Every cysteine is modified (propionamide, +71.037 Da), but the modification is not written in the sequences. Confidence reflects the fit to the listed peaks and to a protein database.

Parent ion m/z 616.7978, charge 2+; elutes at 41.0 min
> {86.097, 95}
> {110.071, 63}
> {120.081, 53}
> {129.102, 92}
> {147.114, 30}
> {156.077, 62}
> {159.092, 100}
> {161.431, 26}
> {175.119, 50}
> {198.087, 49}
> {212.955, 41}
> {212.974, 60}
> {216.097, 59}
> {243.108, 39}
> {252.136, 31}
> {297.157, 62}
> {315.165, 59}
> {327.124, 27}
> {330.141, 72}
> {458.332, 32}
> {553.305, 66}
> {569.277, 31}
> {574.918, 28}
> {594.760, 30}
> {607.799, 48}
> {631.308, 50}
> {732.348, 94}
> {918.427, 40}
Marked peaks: [(156.08, "y1 +H"), (243.11, "y2 +S"), (330.14, "y3 +S"), (631.31, "y6 +STI"), (732.35, "y7 +T"), (918.43, "y8 +W"), (216.10, "b2 +QS"), (315.17, "b3 +V"), (198.09, "b2-H2O"), (297.16, "b3-H2O"), (607.80, "precursor-H2O++"), (86.10, "Imm-L/I"), (110.07, "Imm-H"), (159.09, "Imm-W")]
Possible peptides:
* QSVWTSTISSH	secure, 99%
Mods: none
Formula: C53H81N15O19
Monoisotopic mass: 1231.5833 Da
Precursor error: -1.8 ppm
Explained intensity: 60%
Bond coverage: 7 of 10
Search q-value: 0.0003
Source protein: Dihydropteridine reductase (QDPR, Q3T0Z7)
Location: 108-118
Species: Bos taurus
Residues the ladder does not order: Q1-S2, S6-I8

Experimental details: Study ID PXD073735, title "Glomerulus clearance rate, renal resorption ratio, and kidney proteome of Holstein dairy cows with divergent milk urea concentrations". Source species: Bos taurus. The sample: strain: German Holstein; material: kidney cortex and medulla; medium: total mixed ration, 15% crude protein. The proteins underwent trypsin digestion. Instrument | Q Exactive HF.